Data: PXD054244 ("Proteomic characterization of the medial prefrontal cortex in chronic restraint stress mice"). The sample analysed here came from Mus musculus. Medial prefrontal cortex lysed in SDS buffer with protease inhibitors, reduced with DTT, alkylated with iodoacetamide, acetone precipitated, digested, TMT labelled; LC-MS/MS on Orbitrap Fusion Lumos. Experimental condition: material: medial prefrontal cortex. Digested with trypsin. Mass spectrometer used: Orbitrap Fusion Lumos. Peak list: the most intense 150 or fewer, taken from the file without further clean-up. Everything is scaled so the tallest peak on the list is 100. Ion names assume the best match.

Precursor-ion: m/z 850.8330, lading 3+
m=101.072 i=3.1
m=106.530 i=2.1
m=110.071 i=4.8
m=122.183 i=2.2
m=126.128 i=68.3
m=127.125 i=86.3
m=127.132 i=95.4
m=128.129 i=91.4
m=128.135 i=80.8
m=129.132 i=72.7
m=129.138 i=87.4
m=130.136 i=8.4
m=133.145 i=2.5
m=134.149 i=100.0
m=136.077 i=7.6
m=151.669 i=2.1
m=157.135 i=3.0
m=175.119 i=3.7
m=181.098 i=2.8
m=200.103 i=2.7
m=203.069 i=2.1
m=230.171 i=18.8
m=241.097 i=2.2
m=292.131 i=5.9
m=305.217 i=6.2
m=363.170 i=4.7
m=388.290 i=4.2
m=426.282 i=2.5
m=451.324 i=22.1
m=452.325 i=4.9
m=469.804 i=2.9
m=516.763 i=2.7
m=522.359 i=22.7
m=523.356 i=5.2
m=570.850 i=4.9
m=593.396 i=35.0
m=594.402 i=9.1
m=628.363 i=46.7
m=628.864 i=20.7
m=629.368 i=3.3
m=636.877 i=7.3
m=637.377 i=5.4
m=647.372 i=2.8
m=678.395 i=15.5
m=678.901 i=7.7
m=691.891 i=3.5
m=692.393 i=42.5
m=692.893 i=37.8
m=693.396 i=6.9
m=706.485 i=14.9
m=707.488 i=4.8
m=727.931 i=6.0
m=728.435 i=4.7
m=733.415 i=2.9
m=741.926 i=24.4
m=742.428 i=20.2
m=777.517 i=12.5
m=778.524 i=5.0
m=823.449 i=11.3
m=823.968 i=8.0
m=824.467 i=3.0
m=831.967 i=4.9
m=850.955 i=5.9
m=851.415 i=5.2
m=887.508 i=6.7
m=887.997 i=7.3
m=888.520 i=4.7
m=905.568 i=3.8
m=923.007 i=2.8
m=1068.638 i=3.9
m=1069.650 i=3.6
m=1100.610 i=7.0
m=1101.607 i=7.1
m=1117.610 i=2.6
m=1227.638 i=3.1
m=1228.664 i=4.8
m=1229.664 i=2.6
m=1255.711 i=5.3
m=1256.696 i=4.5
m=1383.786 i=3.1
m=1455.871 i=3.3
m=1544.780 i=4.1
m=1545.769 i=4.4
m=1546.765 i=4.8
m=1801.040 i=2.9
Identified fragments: 101.072: immonium Q, 126.128: reporter, 127.125: reporter, 127.132: reporter, 128.129: reporter, 128.135: reporter, 129.132: reporter, 129.138: reporter, 130.136: reporter, 133.145: reporter, 134.149: reporter, 136.077: immonium Y, 200.103: internal QA, 292.131: internal YQ, 305.217: whole tag, 363.170: internal YQA, 426.282: b2 2+, 451.324: y1, 452.325: y1 iso1, 469.804: b3 2+, 522.359: y2, 570.850: b5 2+, 593.396: y3, 594.402: y3 iso1, 628.363: b6 2+, 628.864: b6 2+ iso1, 629.368: b6 2+ iso2, 692.393: b7 2+, 692.893: b7 2+ iso1, 693.396: b7 2+ iso2, 706.485: y4, 707.488: y4 iso1, 733.415: b8-NH3 2+, 741.926: b8 2+, 742.428: b8 2+ iso1, 777.517: y5, 778.524: y5 iso1, 823.449: b9 2+, 905.568: y6, 923.007: b11 2+, 1068.638: y7, 1069.650: y7 iso1, 1255.711: b6, 1383.786: b7
Leading candidate: [TMTpro]-K[TMTpro]NSTTDQVYQAIAAK[TMTpro], probability 99%
Modifications: a TMTpro tag on the N-terminus, a TMTpro tag on K1 and a TMTpro tag on K15; Molecular formula: C94[13C]21H191N23[15N]6O34; Theoretical neutral mass: 2549.4635 Da; Mass error: +5.4 ppm; Cleavages seen: 12 of 14; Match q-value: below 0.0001; Protein match: Sorting nexin-27 (Snx27, Q3UHD6); Organism: Mus musculus; Residues the ladder does not order: K1-N2